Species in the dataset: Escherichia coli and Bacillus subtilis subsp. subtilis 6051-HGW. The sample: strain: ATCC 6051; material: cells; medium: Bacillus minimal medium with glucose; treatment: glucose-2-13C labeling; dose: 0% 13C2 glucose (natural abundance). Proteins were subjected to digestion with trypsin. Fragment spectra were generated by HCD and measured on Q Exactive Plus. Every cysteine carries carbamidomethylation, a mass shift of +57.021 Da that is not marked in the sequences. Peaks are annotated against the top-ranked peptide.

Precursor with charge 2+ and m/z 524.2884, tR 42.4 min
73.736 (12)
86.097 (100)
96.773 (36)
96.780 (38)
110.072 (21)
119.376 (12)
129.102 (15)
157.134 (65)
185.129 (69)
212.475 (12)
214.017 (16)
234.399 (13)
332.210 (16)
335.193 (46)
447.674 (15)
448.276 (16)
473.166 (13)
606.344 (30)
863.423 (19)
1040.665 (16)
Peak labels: 335.193 is y3, 448.276 is y4, 606.344 is y6, 185.129 is b2, 129.102 is y1-H2O, 157.134 is a2, 86.097 is L/I immonium
Best candidate: LAEQSALSTK
Chance of being right: 0.90
Mods: none; Molecular formula: C44H78N12O17; Explained intensity: 59%; Cleavages seen: 4 of 9; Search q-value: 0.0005; Protein match: Methyl-accepting chemotaxis protein McpC (mcpC, P54576); Residues: 516-525; Taxon: Bacillus subtilis; Observed mass: 1046.562 Da; Order not fixed by the main ion series: L1-A2, E3-Q4, S5-A6, S8-K10